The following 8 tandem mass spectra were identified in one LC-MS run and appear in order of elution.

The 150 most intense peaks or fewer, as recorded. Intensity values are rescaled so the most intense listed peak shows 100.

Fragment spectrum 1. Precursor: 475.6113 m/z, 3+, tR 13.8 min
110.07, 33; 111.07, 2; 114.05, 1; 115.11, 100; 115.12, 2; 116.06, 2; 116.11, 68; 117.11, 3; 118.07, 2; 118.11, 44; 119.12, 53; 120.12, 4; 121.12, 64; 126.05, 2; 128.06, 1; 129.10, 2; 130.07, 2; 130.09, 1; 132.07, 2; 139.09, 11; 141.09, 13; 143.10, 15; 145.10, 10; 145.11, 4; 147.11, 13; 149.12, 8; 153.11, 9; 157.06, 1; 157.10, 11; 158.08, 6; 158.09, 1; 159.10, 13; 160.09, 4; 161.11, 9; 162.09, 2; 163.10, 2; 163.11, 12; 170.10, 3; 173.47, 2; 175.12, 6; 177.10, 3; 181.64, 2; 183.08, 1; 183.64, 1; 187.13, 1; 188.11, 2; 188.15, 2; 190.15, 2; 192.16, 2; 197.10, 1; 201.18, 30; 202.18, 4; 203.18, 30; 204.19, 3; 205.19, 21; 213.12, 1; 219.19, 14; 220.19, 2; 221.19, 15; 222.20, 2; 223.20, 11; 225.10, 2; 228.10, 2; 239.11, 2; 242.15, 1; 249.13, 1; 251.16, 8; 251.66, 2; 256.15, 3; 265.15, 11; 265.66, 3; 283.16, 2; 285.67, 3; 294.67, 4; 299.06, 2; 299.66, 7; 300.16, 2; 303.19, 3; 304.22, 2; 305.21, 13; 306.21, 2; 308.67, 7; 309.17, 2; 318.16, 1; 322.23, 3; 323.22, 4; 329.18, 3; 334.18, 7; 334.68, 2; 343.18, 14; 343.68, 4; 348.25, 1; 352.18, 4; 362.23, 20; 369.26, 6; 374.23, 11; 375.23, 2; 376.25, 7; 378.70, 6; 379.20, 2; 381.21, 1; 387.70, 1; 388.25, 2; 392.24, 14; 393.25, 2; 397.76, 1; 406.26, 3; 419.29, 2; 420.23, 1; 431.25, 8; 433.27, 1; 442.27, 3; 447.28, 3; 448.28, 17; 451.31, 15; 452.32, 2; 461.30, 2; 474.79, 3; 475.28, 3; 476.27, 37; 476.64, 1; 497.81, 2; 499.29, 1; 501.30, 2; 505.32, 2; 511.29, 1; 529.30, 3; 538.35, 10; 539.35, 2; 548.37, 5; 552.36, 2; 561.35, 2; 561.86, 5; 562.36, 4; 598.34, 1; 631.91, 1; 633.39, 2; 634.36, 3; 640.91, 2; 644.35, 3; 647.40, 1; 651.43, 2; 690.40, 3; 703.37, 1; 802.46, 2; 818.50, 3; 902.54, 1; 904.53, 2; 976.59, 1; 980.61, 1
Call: (itraq8)-SHSSAISK(itraq8) [confident, 99%]
Termini: one end was not made by the enzyme
Identified fragments:
  115.11 tag reporter
  116.11 tag reporter
  121.12 tag reporter
  119.12 tag reporter
  118.11 tag reporter
  110.07 imm H
  451.31 y1
  392.24 b1
  343.18 b4-H2O^2
  265.15 b2^2
  538.35 y2
  299.66 b3-H2O^2
  308.67 b3^2
  378.70 b5-H2O^2
  343.68 b4-H2O^2 M+1
  120.12 tag reporter
  352.18 b4^2
  256.15 b2-H2O^2
  529.30 b2
  265.66 b2^2 M+1
  117.11 tag reporter
  651.43 y3
  309.17 b3^2 M+1
  501.30 a2
  111.07 imm H M+1
  539.35 y2 M+1
  300.16 b3-H2O^2 M+1
  379.20 b5-H2O^2 M+1
  115.12 tag reporter
  393.25 b1 M+1
  452.32 y1 M+1
  387.70 b5^2
  511.29 b2-H2O
  703.37 b4

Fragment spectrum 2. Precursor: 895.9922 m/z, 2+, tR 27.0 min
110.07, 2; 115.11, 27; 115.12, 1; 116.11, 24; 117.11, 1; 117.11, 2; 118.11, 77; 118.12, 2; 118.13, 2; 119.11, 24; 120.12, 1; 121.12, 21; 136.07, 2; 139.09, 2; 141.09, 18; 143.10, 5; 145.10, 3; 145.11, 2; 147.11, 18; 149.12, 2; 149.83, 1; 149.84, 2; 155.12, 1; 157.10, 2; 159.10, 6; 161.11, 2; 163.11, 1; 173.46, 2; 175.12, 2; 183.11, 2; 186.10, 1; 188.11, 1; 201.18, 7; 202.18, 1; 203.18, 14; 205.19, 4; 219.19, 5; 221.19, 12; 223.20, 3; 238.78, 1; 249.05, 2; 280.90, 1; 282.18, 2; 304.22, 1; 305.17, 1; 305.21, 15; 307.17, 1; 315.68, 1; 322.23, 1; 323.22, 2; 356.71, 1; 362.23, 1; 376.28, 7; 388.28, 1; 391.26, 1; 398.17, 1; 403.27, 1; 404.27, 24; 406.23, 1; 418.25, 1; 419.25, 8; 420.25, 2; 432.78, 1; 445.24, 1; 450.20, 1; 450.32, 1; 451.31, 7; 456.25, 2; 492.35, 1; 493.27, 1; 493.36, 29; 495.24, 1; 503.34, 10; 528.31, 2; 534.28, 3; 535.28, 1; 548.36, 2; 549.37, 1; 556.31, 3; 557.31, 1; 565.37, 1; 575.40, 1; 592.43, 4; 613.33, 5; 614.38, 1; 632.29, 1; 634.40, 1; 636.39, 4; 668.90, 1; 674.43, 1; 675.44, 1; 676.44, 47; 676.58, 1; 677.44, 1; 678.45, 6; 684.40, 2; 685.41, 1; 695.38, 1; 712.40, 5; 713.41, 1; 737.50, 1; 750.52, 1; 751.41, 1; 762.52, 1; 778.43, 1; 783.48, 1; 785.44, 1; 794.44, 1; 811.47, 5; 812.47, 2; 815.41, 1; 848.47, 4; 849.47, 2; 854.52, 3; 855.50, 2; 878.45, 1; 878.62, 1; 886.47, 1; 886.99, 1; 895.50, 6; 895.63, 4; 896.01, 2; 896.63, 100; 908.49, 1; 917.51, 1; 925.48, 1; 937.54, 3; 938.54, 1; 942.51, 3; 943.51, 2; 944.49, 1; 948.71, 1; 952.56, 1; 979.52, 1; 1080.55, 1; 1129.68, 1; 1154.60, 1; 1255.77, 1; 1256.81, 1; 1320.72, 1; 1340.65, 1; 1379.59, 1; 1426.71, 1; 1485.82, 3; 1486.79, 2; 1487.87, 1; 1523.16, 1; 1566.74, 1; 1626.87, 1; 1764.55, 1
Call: (itraq8)-NHGVVMPDANK(itraq8) selected as M+1 [probable, 90%]
Identified fragments:
  118.11 tag reporter
  115.11 tag reporter
  119.11 tag reporter
  116.11 tag reporter
  121.12 tag reporter
  419.25 b1
  451.31 y1
  712.40 b4
  811.47 b5
  613.33 b3
  636.39 y3
  848.47 y5
  556.31 b2
  942.51 b6
  528.31 a2
  684.40 a4
  110.07 imm H
  117.11 tag reporter
  849.47 y5 M+1
  943.51 b6 M+1
  118.12 tag reporter
  420.25 b1 M+1
  979.52 y6
  925.48 b6-NH3
  115.12 tag reporter
  120.12 tag reporter
  1154.60 b8
  117.11 tag reporter
  886.99 precursor-NH3^2
  565.37 y2
  751.41 y4
  886.47 precursor-H2O^2
  391.26 a1
  794.44 b5-NH3
  557.31 b2 M+1
  406.23 b5^2
  695.38 b4-NH3
  685.41 a4 M+1

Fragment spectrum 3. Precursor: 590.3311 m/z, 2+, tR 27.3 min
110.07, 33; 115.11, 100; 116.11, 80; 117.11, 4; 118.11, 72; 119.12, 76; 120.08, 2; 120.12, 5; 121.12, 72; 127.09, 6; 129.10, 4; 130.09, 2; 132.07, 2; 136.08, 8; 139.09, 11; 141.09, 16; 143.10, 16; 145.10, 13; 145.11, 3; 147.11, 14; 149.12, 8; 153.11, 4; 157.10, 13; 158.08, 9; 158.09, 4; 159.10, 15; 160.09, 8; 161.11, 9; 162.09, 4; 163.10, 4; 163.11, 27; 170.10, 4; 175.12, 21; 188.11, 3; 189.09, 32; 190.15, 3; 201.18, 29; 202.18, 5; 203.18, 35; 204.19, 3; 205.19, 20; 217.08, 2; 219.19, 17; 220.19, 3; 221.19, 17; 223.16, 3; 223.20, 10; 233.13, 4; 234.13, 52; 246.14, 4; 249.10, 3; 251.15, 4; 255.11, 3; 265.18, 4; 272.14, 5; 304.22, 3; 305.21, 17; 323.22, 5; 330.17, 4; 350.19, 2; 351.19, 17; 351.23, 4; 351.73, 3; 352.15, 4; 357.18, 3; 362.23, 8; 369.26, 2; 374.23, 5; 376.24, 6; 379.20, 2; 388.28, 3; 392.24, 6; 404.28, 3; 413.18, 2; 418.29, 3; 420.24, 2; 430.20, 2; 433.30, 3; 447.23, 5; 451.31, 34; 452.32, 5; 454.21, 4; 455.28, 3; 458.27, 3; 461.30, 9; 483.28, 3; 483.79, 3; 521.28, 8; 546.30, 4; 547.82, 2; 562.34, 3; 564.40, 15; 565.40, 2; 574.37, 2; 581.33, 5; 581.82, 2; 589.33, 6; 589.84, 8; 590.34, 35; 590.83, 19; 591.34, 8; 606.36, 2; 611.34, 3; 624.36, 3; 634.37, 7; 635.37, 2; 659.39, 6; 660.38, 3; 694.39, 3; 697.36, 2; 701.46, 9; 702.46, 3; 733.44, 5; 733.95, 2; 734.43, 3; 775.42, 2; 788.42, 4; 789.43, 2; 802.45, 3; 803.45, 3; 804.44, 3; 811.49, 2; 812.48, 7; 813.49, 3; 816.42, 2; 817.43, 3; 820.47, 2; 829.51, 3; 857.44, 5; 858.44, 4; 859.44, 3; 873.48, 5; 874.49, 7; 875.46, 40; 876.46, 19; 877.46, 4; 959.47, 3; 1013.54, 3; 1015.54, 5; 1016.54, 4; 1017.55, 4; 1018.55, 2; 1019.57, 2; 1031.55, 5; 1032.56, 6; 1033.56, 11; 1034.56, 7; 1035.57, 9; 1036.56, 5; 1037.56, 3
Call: (itraq8)-SELVSANR [probable, 85%]
Termini: one end was not made by the enzyme
Identified fragments:
  115.11 tag reporter
  116.11 tag reporter
  119.12 tag reporter
  121.12 tag reporter
  118.11 tag reporter
  175.12 y1
  521.28 b2
  634.37 b3
  659.39 y6
  392.24 b1
  447.23 y4
  120.12 tag reporter
  873.48 b6-H2O
  733.44 b4
  272.14 y2-NH3
  581.33 precursor-H2O^2
  158.09 y1-NH3
  788.42 y7
  546.30 y5
  117.11 tag reporter
  802.45 b5-H2O
  734.43 b4 M+1
  803.45 b5-H2O M+1
  606.36 a3
  820.47 b5
  581.82 precursor-NH3^2
  635.37 b3 M+1
  430.20 y4-NH3
  789.43 y7 M+1

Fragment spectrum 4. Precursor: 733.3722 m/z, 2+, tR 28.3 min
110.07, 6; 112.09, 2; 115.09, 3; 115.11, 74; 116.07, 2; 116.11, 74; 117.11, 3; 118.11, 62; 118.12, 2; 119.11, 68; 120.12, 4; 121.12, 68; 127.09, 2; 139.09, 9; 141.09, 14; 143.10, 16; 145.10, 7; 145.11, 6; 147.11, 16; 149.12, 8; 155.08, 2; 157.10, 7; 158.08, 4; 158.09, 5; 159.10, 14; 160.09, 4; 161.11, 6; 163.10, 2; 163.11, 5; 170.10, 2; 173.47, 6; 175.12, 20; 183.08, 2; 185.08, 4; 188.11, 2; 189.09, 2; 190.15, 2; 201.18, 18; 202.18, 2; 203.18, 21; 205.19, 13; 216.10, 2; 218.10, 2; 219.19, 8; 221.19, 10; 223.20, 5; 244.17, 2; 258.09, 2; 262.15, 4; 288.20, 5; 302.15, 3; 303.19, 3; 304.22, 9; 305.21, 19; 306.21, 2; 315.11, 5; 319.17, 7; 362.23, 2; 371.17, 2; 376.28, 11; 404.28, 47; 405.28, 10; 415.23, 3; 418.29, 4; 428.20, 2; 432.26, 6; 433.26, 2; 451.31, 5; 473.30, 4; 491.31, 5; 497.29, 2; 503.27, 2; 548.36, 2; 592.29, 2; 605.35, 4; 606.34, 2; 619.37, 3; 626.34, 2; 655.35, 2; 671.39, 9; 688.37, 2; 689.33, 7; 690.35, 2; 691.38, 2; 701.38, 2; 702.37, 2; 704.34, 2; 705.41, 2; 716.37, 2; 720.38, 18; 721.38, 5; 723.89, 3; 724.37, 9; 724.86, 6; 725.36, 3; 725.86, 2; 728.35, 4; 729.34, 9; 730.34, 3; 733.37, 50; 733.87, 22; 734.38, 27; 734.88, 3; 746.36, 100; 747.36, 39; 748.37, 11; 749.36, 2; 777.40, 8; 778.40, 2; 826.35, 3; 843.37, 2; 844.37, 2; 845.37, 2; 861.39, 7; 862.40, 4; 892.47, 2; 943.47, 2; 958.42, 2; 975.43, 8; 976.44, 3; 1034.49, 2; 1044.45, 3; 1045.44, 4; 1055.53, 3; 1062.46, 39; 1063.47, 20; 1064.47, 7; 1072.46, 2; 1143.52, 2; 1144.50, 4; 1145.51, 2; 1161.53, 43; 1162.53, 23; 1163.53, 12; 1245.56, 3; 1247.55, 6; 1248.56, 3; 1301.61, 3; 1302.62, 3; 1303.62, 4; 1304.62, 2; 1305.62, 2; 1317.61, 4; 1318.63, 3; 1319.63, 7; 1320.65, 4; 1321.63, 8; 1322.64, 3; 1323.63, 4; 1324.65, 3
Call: (itraq8)-VSNN(deam)GPC(cam)LGSR [confident, 99%]
Organism: Sus scrofa
Identified fragments:
  746.36 y7
  115.11 tag reporter
  116.11 tag reporter
  121.12 tag reporter
  119.11 tag reporter
  118.11 tag reporter
  733.37 precursor^2
  404.28 b1
  1062.46 y10
  747.36 y7 M+1
  175.12 y1
  1063.47 y10 M+1
  720.38 b4
  748.37 y7 M+2
  376.28 a1
  405.28 b1 M+1
  729.34 y7-NH3
  724.37 precursor-H2O^2
  777.40 b5
  975.43 y9
  689.33 y6
  1064.47 y10 M+2
  319.17 y3
  861.39 y8
  724.86 precursor-NH3^2
  432.26 y4
  721.38 b4 M+1
  491.31 b2
  315.11 internal-GPC(cam)
  158.09 y1-NH3
  605.35 b3
  262.15 y2
  473.30 b2-H2O
  728.35 y7-H2O
  862.40 y8 M+1
  120.12 tag reporter
  1045.44 y10-NH3
  976.44 y9 M+1
  117.11 tag reporter
  1044.45 y10-H2O
  302.15 y3-NH3
  730.34 y7-NH3 M+1
  725.36 precursor-NH3^2 M+1
  415.23 y4-NH3
  725.86 precursor-NH3^2 M+2
  433.26 y4 M+1
  958.42 y9-NH3
  843.37 y8-H2O
  1034.49 b7
  844.37 y8-H2O M+1
  428.20 internal-GPC(cam)L
  112.09 imm R-NH3
  702.37 b4-H2O
  371.17 internal-PC(cam)L
  155.08 internal-GP
  258.09 internal-PC(cam)
  118.12 tag reporter
  592.29 y5
  127.09 internal-GP-CO
  845.37 y8-H2O M+2
  778.40 b5 M+1

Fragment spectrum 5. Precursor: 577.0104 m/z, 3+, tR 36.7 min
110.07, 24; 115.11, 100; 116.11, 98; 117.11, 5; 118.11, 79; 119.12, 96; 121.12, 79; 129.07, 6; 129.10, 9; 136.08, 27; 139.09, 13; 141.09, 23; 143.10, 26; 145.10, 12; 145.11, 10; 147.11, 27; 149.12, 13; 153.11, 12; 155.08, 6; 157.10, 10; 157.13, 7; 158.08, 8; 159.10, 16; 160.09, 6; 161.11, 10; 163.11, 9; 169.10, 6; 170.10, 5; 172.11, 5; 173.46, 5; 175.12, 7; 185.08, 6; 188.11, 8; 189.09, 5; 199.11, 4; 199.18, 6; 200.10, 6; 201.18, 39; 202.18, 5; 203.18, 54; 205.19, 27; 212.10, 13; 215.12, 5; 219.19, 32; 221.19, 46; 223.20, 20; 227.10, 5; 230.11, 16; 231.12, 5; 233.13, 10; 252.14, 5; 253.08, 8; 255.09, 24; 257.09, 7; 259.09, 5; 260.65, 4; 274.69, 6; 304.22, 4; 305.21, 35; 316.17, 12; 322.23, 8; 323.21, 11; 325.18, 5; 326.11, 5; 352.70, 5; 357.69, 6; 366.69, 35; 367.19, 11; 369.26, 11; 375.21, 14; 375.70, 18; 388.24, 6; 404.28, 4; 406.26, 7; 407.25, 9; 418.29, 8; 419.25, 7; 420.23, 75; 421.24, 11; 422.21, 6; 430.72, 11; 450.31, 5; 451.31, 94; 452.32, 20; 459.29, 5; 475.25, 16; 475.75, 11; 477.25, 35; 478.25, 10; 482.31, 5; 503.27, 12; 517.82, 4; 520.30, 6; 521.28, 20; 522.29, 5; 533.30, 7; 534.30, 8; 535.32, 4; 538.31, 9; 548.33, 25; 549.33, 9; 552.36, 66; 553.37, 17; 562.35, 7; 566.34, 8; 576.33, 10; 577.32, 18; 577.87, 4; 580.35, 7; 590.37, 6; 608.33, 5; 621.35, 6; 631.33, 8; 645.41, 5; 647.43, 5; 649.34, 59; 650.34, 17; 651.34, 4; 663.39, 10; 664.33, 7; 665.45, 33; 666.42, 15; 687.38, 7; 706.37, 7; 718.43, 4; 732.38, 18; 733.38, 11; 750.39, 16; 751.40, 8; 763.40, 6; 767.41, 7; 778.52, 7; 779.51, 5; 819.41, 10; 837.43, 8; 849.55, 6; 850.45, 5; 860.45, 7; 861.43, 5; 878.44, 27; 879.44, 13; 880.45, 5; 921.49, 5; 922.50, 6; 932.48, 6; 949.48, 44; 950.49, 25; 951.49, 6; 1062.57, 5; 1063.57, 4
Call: (itraq8)-DTQTQAILTK(itraq8) selected as M+2 [confident, 99%]
Organism: Sus scrofa
Identified fragments:
  115.11 tag reporter
  116.11 tag reporter
  119.12 tag reporter
  451.31 y1
  118.11 tag reporter
  121.12 tag reporter
  420.23 b1
  552.36 y2
  649.34 b3
  949.48 b6
  665.45 y3
  878.44 b5
  950.49 b6 M+1
  521.28 b2
  452.32 y1 M+1
  732.38 b4-H2O
  650.34 b3 M+1
  750.39 b4
  879.44 b5 M+1
  503.27 b2-H2O
  733.38 b4-H2O M+1
  421.24 b1 M+1
  631.33 b3-H2O
  751.40 b4 M+1
  778.52 y4
  860.45 b5-H2O
  922.50 a6 M+1
  621.35 a3
  951.49 b6 M+2
  861.43 b5-NH3
  647.43 y3-H2O
  880.45 b5 M+2
  850.45 a5
  921.49 a6
  1062.57 b7
  117.11 tag reporter
  522.29 b2 M+1
  651.34 b3 M+2
  1063.57 b7 M+1

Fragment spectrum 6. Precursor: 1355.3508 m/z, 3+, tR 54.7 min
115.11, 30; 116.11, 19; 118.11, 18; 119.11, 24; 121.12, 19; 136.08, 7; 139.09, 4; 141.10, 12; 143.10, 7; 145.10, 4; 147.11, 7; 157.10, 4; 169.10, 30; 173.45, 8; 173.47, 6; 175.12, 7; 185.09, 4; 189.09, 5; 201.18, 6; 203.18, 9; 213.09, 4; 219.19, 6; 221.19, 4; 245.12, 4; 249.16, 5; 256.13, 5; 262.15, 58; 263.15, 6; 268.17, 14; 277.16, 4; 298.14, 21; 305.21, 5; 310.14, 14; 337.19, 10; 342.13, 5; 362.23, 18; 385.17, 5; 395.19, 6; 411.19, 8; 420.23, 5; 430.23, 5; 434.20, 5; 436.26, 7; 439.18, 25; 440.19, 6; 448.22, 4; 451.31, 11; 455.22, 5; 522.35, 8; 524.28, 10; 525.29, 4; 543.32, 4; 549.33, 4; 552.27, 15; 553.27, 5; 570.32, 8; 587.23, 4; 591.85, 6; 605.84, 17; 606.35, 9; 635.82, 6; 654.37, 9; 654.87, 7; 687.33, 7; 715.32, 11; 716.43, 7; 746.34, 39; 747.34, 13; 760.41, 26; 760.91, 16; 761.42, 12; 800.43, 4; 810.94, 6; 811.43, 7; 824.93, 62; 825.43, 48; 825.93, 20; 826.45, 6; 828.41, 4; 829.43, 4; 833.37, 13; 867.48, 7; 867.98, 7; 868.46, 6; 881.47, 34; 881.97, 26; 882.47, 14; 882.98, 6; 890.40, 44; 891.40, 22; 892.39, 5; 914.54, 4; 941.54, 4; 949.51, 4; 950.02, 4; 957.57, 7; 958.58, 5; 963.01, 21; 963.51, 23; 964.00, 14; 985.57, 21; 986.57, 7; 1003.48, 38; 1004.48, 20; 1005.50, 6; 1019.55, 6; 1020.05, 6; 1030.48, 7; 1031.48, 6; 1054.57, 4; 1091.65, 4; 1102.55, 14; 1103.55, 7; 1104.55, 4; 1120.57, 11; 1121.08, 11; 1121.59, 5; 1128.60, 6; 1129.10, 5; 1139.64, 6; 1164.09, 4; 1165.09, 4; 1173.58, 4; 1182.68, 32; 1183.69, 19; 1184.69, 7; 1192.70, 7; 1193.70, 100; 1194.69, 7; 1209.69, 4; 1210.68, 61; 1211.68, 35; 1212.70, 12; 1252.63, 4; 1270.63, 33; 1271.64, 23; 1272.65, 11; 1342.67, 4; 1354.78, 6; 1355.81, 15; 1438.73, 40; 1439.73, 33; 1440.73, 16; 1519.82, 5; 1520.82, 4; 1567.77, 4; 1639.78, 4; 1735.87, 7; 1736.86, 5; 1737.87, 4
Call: (itraq8)-GPTRPTAPGAPPDEIYLSDSPAEPAPAVLGSPSQGDSR selected as M+2 [confident, 99%]
Identified fragments:
  824.93 b14^2
  1210.68 b10
  262.15 y2
  825.43 b14^2 M+1
  890.40 y9
  1438.73 y15
  746.34 y7
  1003.48 y10
  1211.68 b10 M+1
  881.47 b15^2
  1439.73 y15 M+1
  1270.63 y13
  1182.68 a10
  115.11 tag reporter
  169.10 internal-AP
  881.97 b15^2 M+1
  760.41 b13^2
  439.18 internal-PPDE
  119.11 tag reporter
  1271.64 y13 M+1
  963.51 b16^2 M+1
  891.40 y9 M+1
  963.01 b16^2
  298.14 internal-PAE
  985.57 b7
  825.93 b14^2 M+2
  1004.48 y10 M+1
  116.11 tag reporter
  1183.69 a10 M+1
  121.12 tag reporter
  362.23 b1
  118.11 tag reporter
  605.84 b10^2
  760.91 b13^2 M+1
  1440.73 y15 M+2
  552.27 internal-PPDEI
  882.47 b15^2 M+2
  268.17 internal-PAV
  964.00 b16^2 M+2
  310.14 internal-PPD
  1102.55 y11
  833.37 y8
  761.42 b13^2 M+2
  141.10 internal-AP-CO
  1121.08 b19^2 M+1
  1272.65 y13 M+2
  715.32 internal-PPDEIY
  1120.57 b19^2
  654.37 b11^2
  606.35 b10^2 M+1
  570.32 b9^2
  175.12 y1
  1103.55 y11 M+1
  1735.87 y18
  716.43 b4
  1184.69 a10 M+2
  654.87 b11^2 M+1
  957.57 a7
  986.57 b7 M+1
  136.08 imm Y
  436.26 internal-PAPAV
  440.19 internal-PPDE M+1
  1019.55 b17^2
  395.19 internal-PAEP
  1020.05 b17^2 M+1
  882.98 b15^2 M+3
  263.15 y2 M+1
  1139.64 b9
  635.82 y13^2
  256.13 internal-SPA
  189.09 y3^2
  958.58 a7 M+1
  553.27 internal-PPDEI M+1
  434.20 y4
  1519.82 b13
  342.13 internal-PDE
  1736.86 y18 M+1
  385.17 internal-SPAE
  455.22 internal-PDEI
  249.16 internal-IY-CO
  1173.58 y12
  1520.82 b13 M+1
  185.09 internal-SP
  1567.77 y16
  1737.87 y18 M+2
  1104.55 y11 M+2
  213.09 internal-PD
  914.54 b6
  1054.57 b18-NH3^2
  549.33 internal-PAPAVL
  277.16 internal-IY
  1252.63 y13-H2O
  1164.09 b20^2
  245.12 y2-NH3
  157.10 internal-SP-CO

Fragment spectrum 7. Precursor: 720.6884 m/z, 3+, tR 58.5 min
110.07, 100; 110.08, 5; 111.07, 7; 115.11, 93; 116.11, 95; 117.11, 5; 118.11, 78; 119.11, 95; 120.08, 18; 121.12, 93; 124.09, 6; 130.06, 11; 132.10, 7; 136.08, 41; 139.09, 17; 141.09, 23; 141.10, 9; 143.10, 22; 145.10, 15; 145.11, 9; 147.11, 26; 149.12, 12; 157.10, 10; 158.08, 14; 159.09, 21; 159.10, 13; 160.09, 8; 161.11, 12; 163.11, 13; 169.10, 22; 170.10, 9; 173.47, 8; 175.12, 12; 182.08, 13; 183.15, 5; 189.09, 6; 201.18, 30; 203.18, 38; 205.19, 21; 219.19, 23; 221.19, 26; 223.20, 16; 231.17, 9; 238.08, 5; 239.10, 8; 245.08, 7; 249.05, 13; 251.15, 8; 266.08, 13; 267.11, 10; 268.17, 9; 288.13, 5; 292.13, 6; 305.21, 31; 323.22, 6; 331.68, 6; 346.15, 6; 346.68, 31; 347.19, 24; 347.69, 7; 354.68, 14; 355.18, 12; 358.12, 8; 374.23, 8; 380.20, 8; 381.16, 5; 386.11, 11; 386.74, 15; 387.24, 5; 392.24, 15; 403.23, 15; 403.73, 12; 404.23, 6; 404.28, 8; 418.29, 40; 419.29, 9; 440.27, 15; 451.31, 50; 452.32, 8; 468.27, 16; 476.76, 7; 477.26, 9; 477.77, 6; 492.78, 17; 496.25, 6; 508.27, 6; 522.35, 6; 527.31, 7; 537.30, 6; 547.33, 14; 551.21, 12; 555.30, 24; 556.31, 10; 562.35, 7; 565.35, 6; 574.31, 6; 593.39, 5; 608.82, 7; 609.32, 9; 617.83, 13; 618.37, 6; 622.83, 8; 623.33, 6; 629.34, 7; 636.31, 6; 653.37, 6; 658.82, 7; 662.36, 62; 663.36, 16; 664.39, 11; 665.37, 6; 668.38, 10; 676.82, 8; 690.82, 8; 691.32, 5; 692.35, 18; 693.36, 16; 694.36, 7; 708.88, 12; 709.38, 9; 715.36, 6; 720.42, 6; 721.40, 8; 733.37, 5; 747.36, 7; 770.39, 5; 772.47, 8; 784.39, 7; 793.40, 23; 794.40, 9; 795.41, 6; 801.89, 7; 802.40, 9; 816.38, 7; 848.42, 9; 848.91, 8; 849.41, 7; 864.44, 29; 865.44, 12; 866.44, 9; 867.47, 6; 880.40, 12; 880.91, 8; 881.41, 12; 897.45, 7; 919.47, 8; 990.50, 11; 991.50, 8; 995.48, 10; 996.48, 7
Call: (itraq8)-IEDMAMM(ox)THLHEPAVL selected as M+2 [probable, 90%]
Identified fragments:
  110.07 imm H
  119.11 tag reporter
  116.11 tag reporter
  115.11 tag reporter
  121.12 tag reporter
  118.11 tag reporter
  662.36 b3
  418.29 b1
  864.44 b5
  793.40 b4
  663.36 b3 M+1
  547.33 b2
  881.41 b12^2 M+2
  865.44 b5 M+1
  880.40 b12^2
  995.48 b6
  268.17 internal-PAV
  794.40 b4 M+1
  231.17 y2
  866.44 b5 M+2
  419.29 b1 M+1
  880.91 b12^2 M+1
  690.82 b9^2
  996.48 b6 M+1
  747.36 b10^2
  111.07 imm H M+1
  132.10 y1
  665.37 y6
  795.41 b4 M+2
  117.11 tag reporter
  691.32 b9^2 M+1

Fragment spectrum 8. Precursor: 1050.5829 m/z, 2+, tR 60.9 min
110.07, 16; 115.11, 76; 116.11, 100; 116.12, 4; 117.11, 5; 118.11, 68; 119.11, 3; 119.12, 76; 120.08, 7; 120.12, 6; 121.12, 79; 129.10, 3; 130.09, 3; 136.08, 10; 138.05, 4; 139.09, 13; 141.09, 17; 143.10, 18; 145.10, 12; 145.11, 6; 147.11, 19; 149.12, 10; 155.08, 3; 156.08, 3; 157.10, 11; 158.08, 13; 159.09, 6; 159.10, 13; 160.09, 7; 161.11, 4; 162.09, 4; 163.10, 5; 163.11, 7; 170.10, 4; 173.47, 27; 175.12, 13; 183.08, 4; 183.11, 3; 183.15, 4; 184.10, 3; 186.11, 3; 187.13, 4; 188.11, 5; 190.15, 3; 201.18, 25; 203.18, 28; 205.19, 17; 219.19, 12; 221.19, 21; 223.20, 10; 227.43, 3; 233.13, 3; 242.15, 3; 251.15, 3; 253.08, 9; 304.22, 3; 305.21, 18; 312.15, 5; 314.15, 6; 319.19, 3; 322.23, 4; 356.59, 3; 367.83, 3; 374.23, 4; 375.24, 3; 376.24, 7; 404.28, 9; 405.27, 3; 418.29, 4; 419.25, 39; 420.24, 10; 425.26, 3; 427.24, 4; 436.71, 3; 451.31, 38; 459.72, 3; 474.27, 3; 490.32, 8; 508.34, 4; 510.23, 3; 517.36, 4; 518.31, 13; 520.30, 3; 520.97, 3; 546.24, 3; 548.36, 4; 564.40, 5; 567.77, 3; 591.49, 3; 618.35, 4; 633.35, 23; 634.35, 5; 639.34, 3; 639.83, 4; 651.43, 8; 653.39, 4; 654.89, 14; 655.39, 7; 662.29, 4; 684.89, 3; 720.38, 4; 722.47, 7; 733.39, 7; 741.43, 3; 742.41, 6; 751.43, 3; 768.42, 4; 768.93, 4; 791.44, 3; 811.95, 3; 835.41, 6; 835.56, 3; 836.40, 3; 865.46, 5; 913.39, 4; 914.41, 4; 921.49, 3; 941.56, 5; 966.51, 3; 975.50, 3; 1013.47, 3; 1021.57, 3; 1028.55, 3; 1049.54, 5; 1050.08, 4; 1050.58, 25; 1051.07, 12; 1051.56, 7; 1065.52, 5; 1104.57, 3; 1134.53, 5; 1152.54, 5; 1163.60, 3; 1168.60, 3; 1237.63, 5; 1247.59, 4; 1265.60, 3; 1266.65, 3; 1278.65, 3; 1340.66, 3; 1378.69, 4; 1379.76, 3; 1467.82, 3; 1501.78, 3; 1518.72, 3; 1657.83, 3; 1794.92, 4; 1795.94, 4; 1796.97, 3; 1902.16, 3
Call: (itraq8)-NVN(deam)SDTESILASLK(itraq8) [probable, 90%] / (itraq8)-N(deam)VNSDTESILASLK(itraq8) [unlikely, 5%]
Identified fragments for the leading candidate:
  116.11 tag reporter
  121.12 tag reporter
  119.12 tag reporter
  115.11 tag reporter
  118.11 tag reporter
  419.25 b1
  451.31 y1
  1050.58 precursor^2
  633.35 b3
  518.31 b2
  1051.07 precursor^2 M+1
  490.32 a2
  651.43 y3
  722.47 y4
  120.12 tag reporter
  835.41 b5
  1152.54 b8
  564.40 y2
  1134.53 b8-H2O
  634.35 b3 M+1
  117.11 tag reporter
  1378.69 b10
  720.38 b4
  1247.59 b9-H2O
  116.12 tag reporter
  119.11 tag reporter
  835.56 y5
  1265.60 b9
  1467.82 y11

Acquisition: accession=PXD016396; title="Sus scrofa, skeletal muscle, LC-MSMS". Source organism: Sus scrofa domesticus. Conditions of this sample: run type: fraction series; strain: Duroc x Landrace x Large White crossbred; material: longissimus dorsi skeletal muscle; multiplexed diets: control (1.31% lysine), lysine deficiency (0.83% lysine), lysine rescue, pooled reference; fraction: 12. Digested with trypsin. These are HCD spectra acquired on Orbitrap Fusion.